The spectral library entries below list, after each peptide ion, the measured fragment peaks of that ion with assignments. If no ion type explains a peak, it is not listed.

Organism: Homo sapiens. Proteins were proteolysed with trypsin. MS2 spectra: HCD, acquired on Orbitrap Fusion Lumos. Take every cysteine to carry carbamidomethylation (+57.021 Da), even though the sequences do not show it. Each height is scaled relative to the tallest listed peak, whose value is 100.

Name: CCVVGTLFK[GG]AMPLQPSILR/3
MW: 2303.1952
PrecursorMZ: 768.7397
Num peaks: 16
175.1182 4 y1
314.1827 8 int. K[GG]A
321.0688 22 b2
420.1376 25 b3
445.2236 9 int. K[GG]AM
462.2892 9 y8++
519.2062 7 b4
585.3740 34 y5
659.2683 8 b6-H2O
713.4277 10 y6
772.3486 6 b7-H2O
790.3647 5 b7
923.5696 100 y8
1054.6038 22 y9
1125.6464 31 y10
1367.7885 9 y11
Assignment confidence: 99%

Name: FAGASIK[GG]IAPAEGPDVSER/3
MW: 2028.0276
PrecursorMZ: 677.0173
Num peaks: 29
169.0970 7 int. AP
191.1169 22 a2
213.0870 3 int. PD
219.1118 19 b2
276.1334 13 b3
298.1400 8 int. PAE
319.1745 6 a4
347.1739 6 b4
351.6733 12 y6++
356.2288 6 int. IK[GG]
391.1927 10 y3
427.2667 20 int. K[GG]IA
490.2614 17 y4
528.7506 42 y10++
540.3511 5 int. IK[GG]IA
547.2855 5 b6
605.2874 7 y5
702.3427 25 y6
759.3615 47 y7
789.4293 11 b7
870.3975 6 y8-H2O
888.4039 32 y8
902.5068 7 b8
905.9623 4 y17++
959.4458 20 y9
973.5427 15 b9
1056.4937 100 y10
1127.5293 32 y11
1240.6171 15 y12
Assignment confidence: 99%